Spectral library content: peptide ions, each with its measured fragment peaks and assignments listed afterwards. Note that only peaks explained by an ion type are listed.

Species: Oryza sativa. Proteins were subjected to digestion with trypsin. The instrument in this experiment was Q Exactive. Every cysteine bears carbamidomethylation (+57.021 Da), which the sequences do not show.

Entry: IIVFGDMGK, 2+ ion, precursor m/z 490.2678
104.053  0.060 = M immonium
120.081  0.366 = F immonium
129.102  0.187 = y1-H2O
147.113  0.082 = y1
186.125  0.050 = y2-H2O
199.181  1.000 = a2
204.134  0.346 = y2
227.176  0.475 = b2
320.124  0.095 = internal-FGD
335.174  0.259 = y3
419.194  0.056 = internal-VFGD
450.200  0.074 = y4
507.222  0.174 = y5
654.290  0.346 = y6
753.360  0.550 = y7
Match confidence: 99%